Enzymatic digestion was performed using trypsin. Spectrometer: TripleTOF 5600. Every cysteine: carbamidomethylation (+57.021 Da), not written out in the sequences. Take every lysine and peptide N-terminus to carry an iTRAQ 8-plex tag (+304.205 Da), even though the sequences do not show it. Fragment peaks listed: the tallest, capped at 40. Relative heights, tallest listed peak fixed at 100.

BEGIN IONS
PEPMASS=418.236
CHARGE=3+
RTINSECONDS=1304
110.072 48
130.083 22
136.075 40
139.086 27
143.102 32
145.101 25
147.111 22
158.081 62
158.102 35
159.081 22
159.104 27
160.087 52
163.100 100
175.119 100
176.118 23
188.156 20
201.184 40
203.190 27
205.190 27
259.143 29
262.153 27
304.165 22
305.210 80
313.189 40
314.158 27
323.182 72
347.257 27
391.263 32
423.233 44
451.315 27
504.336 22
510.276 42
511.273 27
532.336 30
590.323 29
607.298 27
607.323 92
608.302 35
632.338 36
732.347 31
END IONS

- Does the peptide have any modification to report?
  Modifications to report: none.

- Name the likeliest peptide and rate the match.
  {"NINPSFTR": 0.99}

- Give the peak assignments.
  175.12  y1
423.23  y3
510.28  y4
607.32  y5
304.17  y5^2
532.34  b2
259.14  y2-NH3
391.26  a1
504.34  a2